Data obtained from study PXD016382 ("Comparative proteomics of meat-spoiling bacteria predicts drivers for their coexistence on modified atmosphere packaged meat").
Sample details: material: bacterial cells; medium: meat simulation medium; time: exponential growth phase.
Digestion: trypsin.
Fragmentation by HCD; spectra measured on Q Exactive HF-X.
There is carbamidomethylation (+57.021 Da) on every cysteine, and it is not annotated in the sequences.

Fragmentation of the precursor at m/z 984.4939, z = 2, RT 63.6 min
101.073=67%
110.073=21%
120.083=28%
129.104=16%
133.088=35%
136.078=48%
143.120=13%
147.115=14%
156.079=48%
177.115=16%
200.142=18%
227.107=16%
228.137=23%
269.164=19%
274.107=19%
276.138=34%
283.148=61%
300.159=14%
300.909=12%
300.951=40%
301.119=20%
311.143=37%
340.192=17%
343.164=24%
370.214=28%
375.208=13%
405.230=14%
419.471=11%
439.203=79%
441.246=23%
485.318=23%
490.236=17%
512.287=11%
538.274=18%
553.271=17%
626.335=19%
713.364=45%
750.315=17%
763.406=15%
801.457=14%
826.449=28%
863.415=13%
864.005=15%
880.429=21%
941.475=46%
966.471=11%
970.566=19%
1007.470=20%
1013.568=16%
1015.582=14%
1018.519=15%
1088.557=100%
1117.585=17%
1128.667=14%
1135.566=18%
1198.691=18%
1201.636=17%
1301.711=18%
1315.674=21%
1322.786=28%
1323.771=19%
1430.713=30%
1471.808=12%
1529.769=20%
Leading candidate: YFQVDNIFDLSNAATLH [0.99]
PTMs: none | Formula: C90H130N22O28 | Error: +15.6 ppm | Explained intensity: 63% | Bonds covered: 15 of 16 | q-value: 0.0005 | Protein: Protein translocase subunit SecA (secA, A0A2X0R1Y7) | Location: 271-287 | Species: Brochothrix thermosphacta | Observed mass: 1966.973 Da | Specificity: one end was not made by the enzyme
Assignments:
101.073=67% Q immonium
110.073=21% H immonium
120.083=28% F immonium
129.104=16% n/a
133.088=35% n/a
136.078=48% Y immonium
143.120=13% n/a
147.115=14% n/a
156.079=48% y1
177.115=16% n/a
200.142=18% int. QV-CO
227.107=16% n/a
228.137=23% int. QV
269.164=19% y2
274.107=19% n/a
276.138=34% int. FQ
283.148=61% a2
300.159=14% n/a
300.909=12% n/a
300.951=40% n/a
301.119=20% n/a
311.143=37% b2
340.192=17% n/a
343.164=24% int. QVD
370.214=28% y3
375.208=13% int. FQV
405.230=14% n/a
419.471=11% n/a
439.203=79% b3
441.246=23% y4
485.318=23% n/a
490.236=17% int. FQVD
512.287=11% y5
538.274=18% b4
553.271=17% n/a
626.335=19% y6
713.364=45% y7
750.315=17% b6-NH3
763.406=15% n/a
801.457=14% n/a
826.449=28% y8
863.415=13% b7-NH3
864.005=15% n/a
880.429=21% b7
941.475=46% y9
966.471=11% n/a
970.566=19% n/a
1007.470=20% n/a
1013.568=16% n/a
1015.582=14% n/a
1018.519=15% n/a
1088.557=100% y10
1117.585=17% n/a
1128.667=14% n/a
1135.566=18% n/a
1198.691=18% n/a
1201.636=17% y11
1301.711=18% n/a
1315.674=21% y12
1322.786=28% n/a
1323.771=19% n/a
1430.713=30% y13
1471.808=12% n/a
1529.769=20% y14